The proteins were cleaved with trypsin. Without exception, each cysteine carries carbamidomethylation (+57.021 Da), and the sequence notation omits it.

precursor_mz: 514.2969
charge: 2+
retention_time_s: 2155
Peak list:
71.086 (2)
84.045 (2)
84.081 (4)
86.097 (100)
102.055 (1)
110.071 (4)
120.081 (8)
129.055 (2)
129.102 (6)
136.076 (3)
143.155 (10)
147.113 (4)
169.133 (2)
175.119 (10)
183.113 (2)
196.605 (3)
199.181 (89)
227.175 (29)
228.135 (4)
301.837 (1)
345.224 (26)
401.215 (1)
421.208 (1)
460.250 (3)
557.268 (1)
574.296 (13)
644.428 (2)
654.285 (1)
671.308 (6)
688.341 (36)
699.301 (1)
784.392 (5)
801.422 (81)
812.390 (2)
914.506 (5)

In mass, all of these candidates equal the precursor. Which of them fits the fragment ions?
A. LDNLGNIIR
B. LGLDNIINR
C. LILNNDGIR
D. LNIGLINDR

Answer: C, LILNNDGIR. Matched b and y fragment ions: 2 for A, 2 for B, 9 for C and 3 for D.

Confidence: 0.99
Labelled peaks:
86.10  imm. L/I
199.18  a2
801.42  y7
688.34  y6
227.18  b2
345.22  y3
574.30  y5
175.12  y1
671.31  y6-NH3
784.39  y7-NH3
914.51  y8
228.14  int(LN)
460.25  y4
557.27  y5-NH3
401.22  y7 2+